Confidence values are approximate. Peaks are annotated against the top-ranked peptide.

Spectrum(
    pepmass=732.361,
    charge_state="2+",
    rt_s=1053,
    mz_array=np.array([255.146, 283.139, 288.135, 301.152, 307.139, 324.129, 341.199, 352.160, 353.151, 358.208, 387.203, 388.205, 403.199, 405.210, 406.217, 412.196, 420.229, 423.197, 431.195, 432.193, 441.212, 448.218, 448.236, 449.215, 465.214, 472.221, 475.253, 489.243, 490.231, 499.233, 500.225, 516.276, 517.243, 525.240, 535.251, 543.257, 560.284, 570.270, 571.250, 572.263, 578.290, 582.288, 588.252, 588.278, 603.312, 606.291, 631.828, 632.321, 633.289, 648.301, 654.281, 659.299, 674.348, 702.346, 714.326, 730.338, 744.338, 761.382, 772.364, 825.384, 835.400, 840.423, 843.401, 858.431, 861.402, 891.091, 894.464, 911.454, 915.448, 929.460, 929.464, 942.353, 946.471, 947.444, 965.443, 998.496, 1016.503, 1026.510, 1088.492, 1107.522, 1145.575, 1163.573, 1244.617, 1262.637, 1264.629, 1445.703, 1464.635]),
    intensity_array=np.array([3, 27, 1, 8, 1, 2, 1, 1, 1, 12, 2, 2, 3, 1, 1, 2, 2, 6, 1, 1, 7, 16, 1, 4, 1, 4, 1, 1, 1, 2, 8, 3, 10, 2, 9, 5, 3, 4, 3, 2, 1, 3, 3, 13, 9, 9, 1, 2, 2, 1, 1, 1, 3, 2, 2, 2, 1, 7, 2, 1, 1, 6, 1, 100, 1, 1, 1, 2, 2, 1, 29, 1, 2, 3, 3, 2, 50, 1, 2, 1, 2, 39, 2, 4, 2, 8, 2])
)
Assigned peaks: 358.208: y3+, 516.276: y5+, 603.312: y6+, 674.348: y7+, 761.382: y8+, 858.431: y9+, 929.464: y10+, 1016.503: y11+, 1163.573: y12+, 582.288: y12++, 1262.637: y13+, 631.828: y13++, 301.152: b3+, 448.218: b4+, 535.251: b5+, 606.291: b6+, 861.402: b9+, 744.338: y8-NH3+, 840.423: y9-H2O+, 911.454: y10-H2O+, 998.496: y11-H2O+, 1145.575: y12-H2O+, 1244.617: y13-H2O+, 283.139: b3-H2O+, 517.243: b5-H2O+, 588.278: b6-H2O+, 772.364: b8-H2O+, 843.401: b9-H2O+, 1088.492: b12-H2O+, 578.290: a6+, 403.199: FSAP internal, 405.210: VFSA internal
Proposed peptides:
  [Carbamidomethyl]-GSVFSAPSASGTPNK: 0.60
  none of these: 0.40
Observed mass: 1462.707 Da

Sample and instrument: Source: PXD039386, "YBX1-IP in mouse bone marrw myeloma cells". Biological source: Mus musculus. Cell lysis, YBX1 immunoprecipitation, SDS-PAGE, in-gel reduction (DTT), alkylation (iodoacetamide) and trypsin digestion, peptide extraction with acetonitrile/formic acid; LC-MS/MS on Q Exactive HF. Sample details: material: bone marrow myeloma cells; treatment: immunoprecipitation with anti-YBX1 antibody; extract: YBX1 immunoprecipitate, in-gel trypsin digest. The protein sample was treated with trypsin for digestion. Recorded with CID fragmentation (instrument: Q Exactive HF).